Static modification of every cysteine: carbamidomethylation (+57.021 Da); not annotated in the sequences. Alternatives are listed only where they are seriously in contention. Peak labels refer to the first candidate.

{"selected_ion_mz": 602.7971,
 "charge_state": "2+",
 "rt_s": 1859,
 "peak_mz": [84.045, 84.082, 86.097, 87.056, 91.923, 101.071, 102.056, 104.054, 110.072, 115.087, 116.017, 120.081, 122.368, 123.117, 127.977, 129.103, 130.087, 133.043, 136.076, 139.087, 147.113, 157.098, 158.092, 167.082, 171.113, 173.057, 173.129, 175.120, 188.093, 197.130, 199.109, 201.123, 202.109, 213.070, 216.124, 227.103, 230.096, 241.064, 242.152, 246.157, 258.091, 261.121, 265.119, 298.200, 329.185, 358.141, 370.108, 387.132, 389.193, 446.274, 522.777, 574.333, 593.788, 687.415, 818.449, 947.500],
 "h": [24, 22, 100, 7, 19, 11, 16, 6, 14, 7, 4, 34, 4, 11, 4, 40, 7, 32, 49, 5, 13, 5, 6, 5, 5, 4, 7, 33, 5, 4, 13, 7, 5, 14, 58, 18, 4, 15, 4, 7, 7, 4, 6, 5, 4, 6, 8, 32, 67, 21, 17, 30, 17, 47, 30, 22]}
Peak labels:
mz,ion
175.120,y1
246.157,y2
446.274,y4
574.333,y5
687.415,y6
818.449,y7
947.500,y8
522.777,y9^2
258.091,b2
387.132,b3
158.092,y1-NH3
133.043,a1
230.096,a2
593.788,prec-H2O^2
173.129,internal-SL-CO
199.109,internal-PE-CO
201.123,internal-SL
227.103,internal-PE
242.152,internal-LQ
329.185,internal-LQS
358.141,internal-PEM
84.045,immonium E-H2O
86.097,immonium L/I
101.071,immonium Q
102.056,immonium E
104.054,immonium M
Assignment: CPEMLQSLAR
Match confidence: high
Also possible: none in contention
Mods: only the fixed ones; Elemental formula: C49H85N15O16S2; Calculated mass: 1203.5740 Da; Explained intensity: 54%; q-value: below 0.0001; From protein: Ephrin type-A receptor 2 (Epha2, Q03145); Position in protein: 200-209; Order taken from the database: S7-L8

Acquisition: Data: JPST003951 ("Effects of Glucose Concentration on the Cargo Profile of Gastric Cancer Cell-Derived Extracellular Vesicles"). Species sampled: Mus musculus. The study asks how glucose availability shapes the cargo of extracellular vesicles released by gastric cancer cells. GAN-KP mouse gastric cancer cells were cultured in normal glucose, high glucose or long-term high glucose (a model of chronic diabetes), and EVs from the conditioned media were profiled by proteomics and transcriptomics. Experimental condition: strain: GAN-KP gastric cancer cells; material: extracellular vesicles from conditioned medium. Proteolysis was carried out with trypsin. Data acquired on Q Exactive.